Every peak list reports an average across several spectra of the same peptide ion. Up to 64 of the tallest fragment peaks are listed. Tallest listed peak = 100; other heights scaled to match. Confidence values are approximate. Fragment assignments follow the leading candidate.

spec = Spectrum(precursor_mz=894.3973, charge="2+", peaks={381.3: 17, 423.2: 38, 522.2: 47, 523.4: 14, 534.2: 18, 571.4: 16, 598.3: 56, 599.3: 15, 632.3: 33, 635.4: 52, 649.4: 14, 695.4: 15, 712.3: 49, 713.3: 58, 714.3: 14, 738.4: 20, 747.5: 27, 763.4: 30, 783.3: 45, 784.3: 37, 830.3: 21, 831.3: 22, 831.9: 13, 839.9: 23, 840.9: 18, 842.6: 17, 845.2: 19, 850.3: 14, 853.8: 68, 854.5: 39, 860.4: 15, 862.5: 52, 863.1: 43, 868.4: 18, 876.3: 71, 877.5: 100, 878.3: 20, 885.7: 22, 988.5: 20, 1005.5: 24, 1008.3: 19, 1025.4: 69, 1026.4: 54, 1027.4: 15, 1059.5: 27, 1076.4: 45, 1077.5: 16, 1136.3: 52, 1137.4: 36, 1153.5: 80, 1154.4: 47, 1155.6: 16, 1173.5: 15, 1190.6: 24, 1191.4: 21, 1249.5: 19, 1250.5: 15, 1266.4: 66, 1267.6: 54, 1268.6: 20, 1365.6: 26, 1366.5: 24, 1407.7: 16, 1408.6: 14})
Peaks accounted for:
381.3,y3+
598.3,y5+
712.3,y6+
783.3,y7+
1025.4,y9+
1153.5,y10+
1266.4,y11+
1365.6,y12+
747.5,y13++
423.2,b3+
522.2,b4+
635.4,b5+
763.4,b6+
877.5,b7+
1005.5,b8+
1076.4,b9+
1190.6,b10+
1407.7,b12+
860.4,b7-NH3+
988.5,b8-NH3+
1059.5,b9-NH3+
1173.5,b10-NH3+
885.7,parent-H2O++
599.3,y5+ iso1
1026.4,y9+ iso1
1077.5,b9+ iso1
1154.4,y10+ iso1
1191.4,b10+ iso1
1267.6,y11+ iso1
1366.5,y12+ iso1
1408.6,b12+ iso1
Putative peptide: M[+15.9949]FQVIQNQANGC[+57.0215]SM[+15.9949]K 99%
Molecular formula: C72H118N22O25S3 | Calculated monoisotopic mass: 1786.7801 Da | Backbone bonds with an ion: 10 of 14 | From protein: Small ribosomal subunit protein eS1A (rps101, Q09781) | Location: 168-182 | Order taken from the database: M1-F2, G11-C12, S13-K15

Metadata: The biological material was derived from Schizosaccharomyces pombe. These are CID spectra. Fragment m/z values are accurate only to about 0.5.